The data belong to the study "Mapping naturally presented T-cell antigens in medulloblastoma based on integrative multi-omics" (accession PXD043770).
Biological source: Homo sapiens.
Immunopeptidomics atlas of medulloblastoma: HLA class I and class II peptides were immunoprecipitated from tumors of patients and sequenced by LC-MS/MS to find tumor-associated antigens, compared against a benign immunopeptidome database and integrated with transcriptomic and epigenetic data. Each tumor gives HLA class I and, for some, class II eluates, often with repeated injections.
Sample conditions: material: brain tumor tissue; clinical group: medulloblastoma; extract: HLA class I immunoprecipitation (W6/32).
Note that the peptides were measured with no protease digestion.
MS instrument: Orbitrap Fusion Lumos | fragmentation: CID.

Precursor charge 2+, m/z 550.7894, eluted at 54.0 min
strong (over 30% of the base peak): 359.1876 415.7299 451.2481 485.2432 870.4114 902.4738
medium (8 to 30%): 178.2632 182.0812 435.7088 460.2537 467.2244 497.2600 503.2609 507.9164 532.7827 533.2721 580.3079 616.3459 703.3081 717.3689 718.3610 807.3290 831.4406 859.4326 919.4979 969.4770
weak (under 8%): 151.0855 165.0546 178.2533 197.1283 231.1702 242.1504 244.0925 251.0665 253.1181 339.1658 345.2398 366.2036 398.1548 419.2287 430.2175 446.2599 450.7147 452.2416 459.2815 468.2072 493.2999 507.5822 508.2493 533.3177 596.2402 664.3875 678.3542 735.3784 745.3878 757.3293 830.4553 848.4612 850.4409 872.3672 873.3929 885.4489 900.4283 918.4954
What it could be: {"QINELHLAY": 0.99}
Intensity explained: 53%; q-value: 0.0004; From protein: Ankyrin repeat and SOCS box protein 3 (ASB3, Q9Y575); Order taken from the database: Q1-I2
Fragment ions: 182.0812 = y1, 242.1504 = b2, 244.0925 = internal NE, 253.1181 = y2, 339.1658 = b3-NH3, 359.1876 = b6-H2O(2+), 366.2036 = y3, 415.7299 = b7-H2O(2+), 430.2175 = y7(2+), 451.2481 = b8-H2O(2+), 460.2537 = b8(2+), 467.2244 = b4-H2O, 468.2072 = b4-NH3, 503.2609 = y4, 580.3079 = b5-H2O, 616.3459 = y5, 717.3689 = b6-H2O, 735.3784 = b6, 745.3878 = y6, 830.4553 = b7-H2O, 831.4406 = b7-NH3, 848.4612 = b7, 859.4326 = y7, 902.4738 = b8-NH3, 919.4979 = b8